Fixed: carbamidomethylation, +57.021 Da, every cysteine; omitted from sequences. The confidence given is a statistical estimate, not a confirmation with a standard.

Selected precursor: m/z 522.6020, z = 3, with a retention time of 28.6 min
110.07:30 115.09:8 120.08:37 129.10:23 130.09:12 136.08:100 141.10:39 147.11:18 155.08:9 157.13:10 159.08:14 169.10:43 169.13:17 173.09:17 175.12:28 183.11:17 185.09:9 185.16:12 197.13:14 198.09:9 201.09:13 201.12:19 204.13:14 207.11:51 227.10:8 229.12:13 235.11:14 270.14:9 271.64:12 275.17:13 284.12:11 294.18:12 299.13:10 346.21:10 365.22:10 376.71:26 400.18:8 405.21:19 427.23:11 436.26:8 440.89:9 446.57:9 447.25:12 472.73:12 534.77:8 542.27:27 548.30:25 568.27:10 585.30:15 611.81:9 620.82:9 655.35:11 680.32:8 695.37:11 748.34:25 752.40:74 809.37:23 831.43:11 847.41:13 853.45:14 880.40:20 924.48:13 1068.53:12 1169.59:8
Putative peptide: LDPATGSATPLHTER, very strong
Elemental formula: C66H108N20O24
Precursor error: -0.2 ppm
Cleavages seen: 11 of 14
Protein match: Dipeptidylpeptidase IV N-terminal domain-containing protein (PANT1444_LOCUS19748, A0A7S0I2I0)
Position in protein: 334-348
Order not fixed by the main ion series: L1-D2, G6-S7, T13-E14
Matched peaks:
110.07 30 H immonium
115.09 8 n/a
120.08 37 n/a
129.10 23 n/a
130.09 12 n/a
136.08 100 n/a
141.10 39 n/a
147.11 18 n/a
155.08 9 n/a
157.13 10 n/a
159.08 14 n/a
169.10 43 n/a
169.13 17 n/a
173.09 17 n/a
175.12 28 y1+
183.11 17 n/a
185.09 9 n/a
185.16 12 n/a
197.13 14 n/a
198.09 9 n/a
201.09 13 n/a
201.12 19 a2+
204.13 14 n/a
207.11 51 n/a
227.10 8 n/a
229.12 13 b2+
235.11 14 n/a
270.14 9 int PAT
271.64 12 y4++
275.17 13 n/a
284.12 11 int DPA
294.18 12 n/a
299.13 10 n/a
346.21 10 n/a
365.22 10 n/a
376.71 26 y6++
400.18 8 n/a
405.21 19 y3+
427.23 11 y7++
436.26 8 n/a
440.89 9 n/a
446.57 9 y13+++
447.25 12 n/a
472.73 12 n/a
534.77 8 y10++
542.27 27 y4+
548.30 25 n/a
568.27 10 n/a
585.30 15 y11++
611.81 9 y12-H2O++
620.82 9 y12++
655.35 11 y5+
680.32 8 n/a
695.37 11 n/a
748.34 25 n/a
752.40 74 y6+
809.37 23 n/a
831.43 11 n/a
847.41 13 n/a
853.45 14 y7+
880.40 20 n/a
924.48 13 y8+
1068.53 12 y10+
1169.59 8 y11+
Likely interfering peptide: YAEEDAAFK (2+), giving y1+ 147.11, b2+ 235.11, y2+ 294.18, y3+ 365.22, y4+ 436.26, y6+ 680.32, y7+ 809.37

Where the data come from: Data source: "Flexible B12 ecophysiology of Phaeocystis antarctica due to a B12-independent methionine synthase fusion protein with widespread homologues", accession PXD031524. In terms of species, the sample is from Phaeocystis antarctica. Digestion enzyme: trypsin. Analysis was carried out on Q Exactive.